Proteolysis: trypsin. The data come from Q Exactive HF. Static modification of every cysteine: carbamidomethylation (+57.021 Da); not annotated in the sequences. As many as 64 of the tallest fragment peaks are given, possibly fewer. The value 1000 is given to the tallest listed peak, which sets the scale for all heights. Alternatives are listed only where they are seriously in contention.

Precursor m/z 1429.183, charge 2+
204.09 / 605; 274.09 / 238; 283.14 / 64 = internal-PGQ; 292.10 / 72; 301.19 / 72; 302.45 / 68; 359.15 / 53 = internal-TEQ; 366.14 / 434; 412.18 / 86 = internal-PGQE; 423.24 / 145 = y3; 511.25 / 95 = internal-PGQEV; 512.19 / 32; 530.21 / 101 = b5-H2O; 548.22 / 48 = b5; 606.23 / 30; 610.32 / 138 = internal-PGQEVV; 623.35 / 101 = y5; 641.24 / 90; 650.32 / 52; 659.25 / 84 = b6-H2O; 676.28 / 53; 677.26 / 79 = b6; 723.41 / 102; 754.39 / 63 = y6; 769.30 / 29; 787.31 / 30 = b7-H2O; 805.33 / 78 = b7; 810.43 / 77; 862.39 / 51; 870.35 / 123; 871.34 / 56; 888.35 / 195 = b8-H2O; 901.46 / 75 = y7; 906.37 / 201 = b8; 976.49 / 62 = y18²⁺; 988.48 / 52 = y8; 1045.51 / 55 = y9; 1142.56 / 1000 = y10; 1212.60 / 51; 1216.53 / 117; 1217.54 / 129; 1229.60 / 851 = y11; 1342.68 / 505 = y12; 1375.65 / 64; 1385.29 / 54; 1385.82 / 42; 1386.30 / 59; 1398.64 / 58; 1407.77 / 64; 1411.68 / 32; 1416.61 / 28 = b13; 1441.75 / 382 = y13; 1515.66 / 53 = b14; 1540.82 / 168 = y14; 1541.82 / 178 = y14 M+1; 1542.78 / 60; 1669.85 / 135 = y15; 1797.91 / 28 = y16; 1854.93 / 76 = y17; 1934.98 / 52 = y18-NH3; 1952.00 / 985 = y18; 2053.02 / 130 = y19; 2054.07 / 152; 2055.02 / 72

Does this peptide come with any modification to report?
No.

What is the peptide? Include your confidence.
ETTDTEQTPGQEVVLSPGSFMSITFR (very strong, 99%)

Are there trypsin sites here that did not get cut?
Zero.

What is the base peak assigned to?
The identity of the m/z 1142.56 peak is y10: the last 10 residues (PGSFMSITFR), charge 1+.

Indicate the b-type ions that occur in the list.
b5, b6, b7, b8, b13 and b14.

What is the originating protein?
Mannan-binding lectin serine protease 1 (MASP1, P48740), residues 94 to 119.